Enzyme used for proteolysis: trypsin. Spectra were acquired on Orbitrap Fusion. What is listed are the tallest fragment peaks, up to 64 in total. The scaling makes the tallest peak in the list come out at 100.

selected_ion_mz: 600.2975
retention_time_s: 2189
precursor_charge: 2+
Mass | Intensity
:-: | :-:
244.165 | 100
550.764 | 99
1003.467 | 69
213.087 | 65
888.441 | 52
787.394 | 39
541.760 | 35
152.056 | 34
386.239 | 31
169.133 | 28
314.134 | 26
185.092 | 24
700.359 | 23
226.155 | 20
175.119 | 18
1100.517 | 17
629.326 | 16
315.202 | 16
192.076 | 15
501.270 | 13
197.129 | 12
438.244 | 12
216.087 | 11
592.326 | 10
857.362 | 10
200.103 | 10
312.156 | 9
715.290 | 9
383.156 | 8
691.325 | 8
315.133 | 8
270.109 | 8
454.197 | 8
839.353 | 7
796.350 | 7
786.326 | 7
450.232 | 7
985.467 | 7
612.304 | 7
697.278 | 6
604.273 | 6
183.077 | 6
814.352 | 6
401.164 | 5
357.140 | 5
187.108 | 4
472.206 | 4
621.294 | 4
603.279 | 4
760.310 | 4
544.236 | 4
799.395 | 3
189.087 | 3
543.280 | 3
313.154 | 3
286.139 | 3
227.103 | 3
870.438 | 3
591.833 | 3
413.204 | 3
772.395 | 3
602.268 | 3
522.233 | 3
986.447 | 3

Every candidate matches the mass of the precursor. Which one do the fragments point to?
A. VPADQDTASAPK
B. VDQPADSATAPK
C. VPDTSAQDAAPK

Which one? C, VPDTSAQDAAPK. The b and y ions that match come to 6 for A, 4 for B and 15 for C.

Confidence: 99%
What each peak is:
m/z 244.165: y2+
m/z 315.202: y3+
m/z 386.239: y4+
m/z 501.270: y5+
m/z 629.326: y6+
m/z 700.359: y7+
m/z 787.394: y8+
m/z 888.441: y9+
m/z 1003.467: y10+
m/z 1100.517: y11+
m/z 550.764: y11++
m/z 197.129: b2+
m/z 312.156: b3+
m/z 413.204: b4+
m/z 814.352: b8+
m/z 226.155: y2-H2O+
m/z 612.304: y6-NH3+
m/z 870.438: y9-H2O+
m/z 985.467: y10-H2O+
m/z 986.447: y10-NH3+
m/z 541.760: y11-H2O++
m/z 796.350: b8-H2O+
m/z 169.133: a2+
m/z 185.092: internal PD-CO
m/z 189.087: internal TS
m/z 200.103: internal AQ
m/z 213.087: internal PD
m/z 314.134: internal PDT
m/z 401.164: internal PDTS
m/z 472.206: internal PDTSA